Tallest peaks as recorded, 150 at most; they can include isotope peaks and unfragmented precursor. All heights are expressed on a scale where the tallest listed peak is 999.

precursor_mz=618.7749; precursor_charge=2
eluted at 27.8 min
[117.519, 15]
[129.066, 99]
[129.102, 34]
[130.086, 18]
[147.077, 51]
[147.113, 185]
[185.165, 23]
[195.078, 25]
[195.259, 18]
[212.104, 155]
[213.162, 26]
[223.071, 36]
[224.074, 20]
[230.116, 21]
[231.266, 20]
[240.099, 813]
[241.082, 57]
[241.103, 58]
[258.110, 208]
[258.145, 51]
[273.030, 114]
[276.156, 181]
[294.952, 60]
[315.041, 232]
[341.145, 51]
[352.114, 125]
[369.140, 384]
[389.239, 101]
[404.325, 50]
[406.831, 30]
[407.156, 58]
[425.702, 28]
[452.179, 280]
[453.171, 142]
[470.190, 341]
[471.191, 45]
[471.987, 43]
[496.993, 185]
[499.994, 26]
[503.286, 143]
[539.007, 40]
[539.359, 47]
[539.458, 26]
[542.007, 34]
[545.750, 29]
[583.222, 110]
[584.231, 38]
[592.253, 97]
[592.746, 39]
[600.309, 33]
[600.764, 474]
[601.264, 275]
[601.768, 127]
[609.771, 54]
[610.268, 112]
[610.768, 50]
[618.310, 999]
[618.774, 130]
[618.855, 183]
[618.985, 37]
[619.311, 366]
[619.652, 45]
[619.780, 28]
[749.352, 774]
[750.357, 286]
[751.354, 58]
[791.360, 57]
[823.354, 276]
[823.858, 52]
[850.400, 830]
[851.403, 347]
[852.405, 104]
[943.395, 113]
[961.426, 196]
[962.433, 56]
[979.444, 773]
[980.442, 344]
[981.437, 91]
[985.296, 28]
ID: EQQ(+0.98)TMDNLEK (99%)
Modifications: deamidation on Q3 | Formula: C49H81N13O22S | Calculated mass: 1235.5340 Da | Source protein: Tripartite motif-containing protein 55 (TRIM55, Q9BYV6) | Protein positions: 13-22 | Precursor neutral mass: 1235.535 Da | Order not shown by the fragments: E1-Q2, M5-D6
Explained peaks: 850.400: y(7) | 240.099: b(2)-H2O | 749.352: y(6) | 979.444: y(8) | 369.140: b(3)-H2O | 851.403: y(7) M+1 | 980.442: y(8) M+1 | 470.190: b(4)-H2O | 750.357: y(6) M+1 | 258.110: b(2) | 961.426: y(8)-H2O | 147.113: y(1) | 276.156: y(2) | 503.286: y(4) | 618.774: parent++ | 943.395: b(8)-H2O | 610.268: parent-NH3++ | 852.405: y(7) M+2 | 389.239: y(3) | 981.437: y(8) M+2 | 751.354: y(6) M+2 | 241.103: b(2)-H2O M+1 | 241.082: b(2)-NH3 | 962.433: y(8)-H2O M+1 | 609.771: parent-H2O++ | 258.145: y(2)-H2O | 610.768: parent-NH3++ M+1 | 471.191: b(4)-H2O M+1 | 129.102: y(1)-H2O | 425.702: y(7)++ | 230.116: a(2) | 130.086: y(1)-NH3

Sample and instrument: The sample analysed here came from Homo sapiens. Enzymatic digestion was performed using trypsin. Precursors were fragmented using HCD.